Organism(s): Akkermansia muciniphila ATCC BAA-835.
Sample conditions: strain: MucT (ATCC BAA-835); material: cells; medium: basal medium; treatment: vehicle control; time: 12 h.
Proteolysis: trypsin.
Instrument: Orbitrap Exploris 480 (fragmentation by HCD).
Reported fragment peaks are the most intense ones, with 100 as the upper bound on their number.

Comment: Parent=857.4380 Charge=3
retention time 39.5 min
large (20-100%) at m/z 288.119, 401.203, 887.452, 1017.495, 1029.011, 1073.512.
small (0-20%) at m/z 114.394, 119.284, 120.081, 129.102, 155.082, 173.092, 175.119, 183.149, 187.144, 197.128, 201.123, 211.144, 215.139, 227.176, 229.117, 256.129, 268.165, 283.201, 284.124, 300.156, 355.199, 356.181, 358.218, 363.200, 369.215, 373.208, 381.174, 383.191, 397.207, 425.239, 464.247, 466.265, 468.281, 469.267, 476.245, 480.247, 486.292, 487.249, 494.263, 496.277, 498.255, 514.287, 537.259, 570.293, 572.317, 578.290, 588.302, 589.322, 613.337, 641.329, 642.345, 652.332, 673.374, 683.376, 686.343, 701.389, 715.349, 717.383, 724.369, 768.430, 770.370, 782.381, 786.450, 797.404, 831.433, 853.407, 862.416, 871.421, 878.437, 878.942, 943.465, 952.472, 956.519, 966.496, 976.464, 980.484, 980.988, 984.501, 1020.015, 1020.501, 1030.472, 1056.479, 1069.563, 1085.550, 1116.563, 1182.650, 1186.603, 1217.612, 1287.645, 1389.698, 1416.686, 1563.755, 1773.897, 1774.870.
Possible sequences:
1) LTADLPGEPLFETIPNFHNTTSR, 0.99
Elemental formula: C115H176N30O37
Precursor error: +4.2 ppm
Share of listed intensity explained: 70%
Bond coverage: 17 of 22
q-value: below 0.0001
Protein: Aminoglycoside phosphotransferase domain-containing protein (Amuc_0030, B2UL88)
Location: 143-165
Order not fixed by the main ion series: L1-T2, A3-D4, G7-E8, P9-L10, T21-S22
Peaks accounted for: 1073.512 [y_9+], 1029.011 [y_18++], 401.203 [b_4+], 887.452 [y_15++], 288.119 [int TAD], 284.124 [int PGE], 537.259 [y_9++], 215.139 [b_2+], 486.292 [a_5+], 1287.645 [y_11+], 187.144 [a_2+], 514.287 [b_5+], 1416.686 [y_12+], 496.277 [b_5-H2O+], 1186.603 [y_10+], 197.128 [b_2-H2O+], 1020.501 [y_18-NH3++], 383.191 [b_4-H2O+], 715.349 [y_6+], 641.329 [int PGEPLF], 373.208 [a_4+], 268.165 [b_3-H2O+], 578.290 [y_5+], 494.263 [int PGEPL], 1563.755 [y_13+], 397.207 [int ADLP], 588.302 [int PLFET], 1085.550 [y_19++], 175.119 [y_1+], 980.988 [y_17++ iso1], 701.389 [int PLFETI], 211.144 [int LP], 862.416 [y_7+], 782.381 [y_13++], 1056.479 [y_9-NH3+], 300.156 [int ADL], 976.464 [y_8+], 155.082 [int PG], 183.149 [int LP-CO], 980.484 [y_17++], 173.092 [int TA], 878.942 [y_15-NH3++], 201.123 [int DL-CO], 1773.897 [y_15+], 797.404 [b_8+], 120.081 [imm(F)], 229.117 [int DL], 464.247 [y_4+], 878.437 [y_15-H2O++], 943.465 [y_16-NH3++], 363.200 [y_3+]
Probable co-eluting peptide: GKLSWTLPEGITATVEGNQLSVDR (3+), giving 476.245 [y_4+], 572.317 [b_5+], 786.450 [b_7+], 831.433 [y_7+], 1017.495 [y_9+], 1069.563 [b_10+], 1116.563 [y_10+], 1182.650 [b_11+], 1217.612 [y_11+], 1389.698 [y_13+]